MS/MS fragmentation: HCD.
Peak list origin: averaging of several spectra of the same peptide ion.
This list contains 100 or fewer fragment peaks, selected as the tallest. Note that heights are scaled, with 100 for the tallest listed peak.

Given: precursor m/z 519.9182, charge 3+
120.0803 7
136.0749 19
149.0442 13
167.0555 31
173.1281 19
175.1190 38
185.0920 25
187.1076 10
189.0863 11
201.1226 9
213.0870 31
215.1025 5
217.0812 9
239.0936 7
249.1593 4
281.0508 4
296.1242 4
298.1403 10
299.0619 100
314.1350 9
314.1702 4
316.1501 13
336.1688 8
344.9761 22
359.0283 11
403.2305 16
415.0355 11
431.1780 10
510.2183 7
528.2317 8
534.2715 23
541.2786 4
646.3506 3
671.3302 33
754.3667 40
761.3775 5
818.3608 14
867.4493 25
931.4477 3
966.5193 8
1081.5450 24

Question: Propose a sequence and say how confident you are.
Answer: PDTVDVIM(ox)HMLDR, 99%

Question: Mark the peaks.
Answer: y1 (175.1190), a2 (185.0920), b2 (213.0870), b3-H2O (296.1242), internal-DTV-H2O (298.1403), b3 (314.1350), internal-VDV (314.1702), internal-DTV (316.1501), y5^2 (336.1688), y3 (403.2305), internal-DTVD (431.1780), b5-H2O (510.2183), b5 (528.2317), y4 (534.2715), y5 (671.3302), y6-CH4SO (754.3667), y6 (818.3608), y7-CH4SO (867.4493), y7 (931.4477), y8-CH4SO (966.5193), y9-CH4SO (1081.5450)

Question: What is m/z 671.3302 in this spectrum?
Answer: At m/z 671.3302: y5, corresponding to the last 5 residues (HMLDR), charge 1+.

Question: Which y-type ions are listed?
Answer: y1, y3, y4, y5, y6 and y7.

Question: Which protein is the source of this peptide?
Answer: Filaggrin-2 (FLG2, Q5D862), residues 51 to 63.